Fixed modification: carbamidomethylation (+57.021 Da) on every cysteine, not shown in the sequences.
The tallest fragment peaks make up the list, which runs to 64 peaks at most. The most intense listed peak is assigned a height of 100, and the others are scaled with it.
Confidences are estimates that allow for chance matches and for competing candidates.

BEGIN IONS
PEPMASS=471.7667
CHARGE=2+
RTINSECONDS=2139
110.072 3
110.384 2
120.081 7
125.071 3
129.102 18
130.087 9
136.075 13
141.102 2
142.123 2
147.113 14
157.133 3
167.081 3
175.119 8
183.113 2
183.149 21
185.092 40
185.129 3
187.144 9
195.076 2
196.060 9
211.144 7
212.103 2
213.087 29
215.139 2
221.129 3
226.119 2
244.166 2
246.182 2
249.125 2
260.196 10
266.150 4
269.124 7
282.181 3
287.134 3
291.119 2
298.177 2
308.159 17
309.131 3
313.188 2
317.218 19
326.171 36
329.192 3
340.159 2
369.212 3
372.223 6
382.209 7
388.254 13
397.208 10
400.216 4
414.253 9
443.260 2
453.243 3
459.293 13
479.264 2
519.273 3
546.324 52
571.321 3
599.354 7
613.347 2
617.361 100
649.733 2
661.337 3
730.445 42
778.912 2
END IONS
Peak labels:
- y1+, 147.11
- y2+, 260.20
- y3+, 317.22
- y4+, 388.25
- y5+, 459.29
- y6+, 546.32
- y7+, 617.36
- y8+, 730.45
- y9++, 414.25
- b2+, 213.09
- b3+, 326.17
- b4+, 397.21
- y1-H2O+, 129.10
- y1-NH3+, 130.09
- y7-H2O+, 599.35
- b2-H2O+, 195.08
- b3-H2O+, 308.16
- a2+, 185.09
- a3+, 298.18
- a4+, 369.21
- internal LA-CO, 157.13
- internal PL-CO, 183.15
- internal LA, 185.13
- internal PL, 211.14
- internal PLA, 282.18
- internal SAAG, 287.13
- internal AAGL, 313.19
Sequence: DPLASAAGLK
P(correct): 0.99
Also possible: none in contention
Formula: C41H71N11O14 | Error: +0.7 ppm | Protein match: DnaJ homolog subfamily B member 6 (DNAJB6, O75190) | Position in protein: 293-302 | Species: Homo sapiens | Stretches of unproven order: none

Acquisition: Material from Homo sapiens was analysed. Fragmentation: HCD.